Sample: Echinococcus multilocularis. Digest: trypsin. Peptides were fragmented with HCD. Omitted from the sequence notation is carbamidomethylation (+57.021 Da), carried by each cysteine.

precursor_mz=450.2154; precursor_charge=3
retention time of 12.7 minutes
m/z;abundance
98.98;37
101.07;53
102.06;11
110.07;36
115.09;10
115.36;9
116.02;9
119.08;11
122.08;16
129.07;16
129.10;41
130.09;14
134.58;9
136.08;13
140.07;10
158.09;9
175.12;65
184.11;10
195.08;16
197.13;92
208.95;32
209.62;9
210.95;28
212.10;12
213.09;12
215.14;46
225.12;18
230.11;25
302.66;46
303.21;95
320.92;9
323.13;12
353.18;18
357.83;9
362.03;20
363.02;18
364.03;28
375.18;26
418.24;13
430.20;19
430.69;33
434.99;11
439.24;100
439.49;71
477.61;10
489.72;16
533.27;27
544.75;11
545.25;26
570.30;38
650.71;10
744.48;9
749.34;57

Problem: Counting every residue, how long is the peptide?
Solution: Residues: 11.

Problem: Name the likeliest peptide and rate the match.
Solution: ELQTQSEDDKR [very strong]

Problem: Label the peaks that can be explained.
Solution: Imm-Q at 101.07, a1 at 102.06, y1-NH3 at 158.09, y1 at 175.12, y3(2+) at 209.62, a2 at 215.14, b2-H2O at 225.12, y2 at 303.21, b3-H2O at 353.18, y6(2+) at 375.18, y3 at 418.24, y7-H2O(2+) at 430.20, y7-NH3(2+) at 430.69, y8(2+) at 489.72, y4 at 533.27, y9-H2O(2+) at 544.75, y9-NH3(2+) at 545.25, y6 at 749.34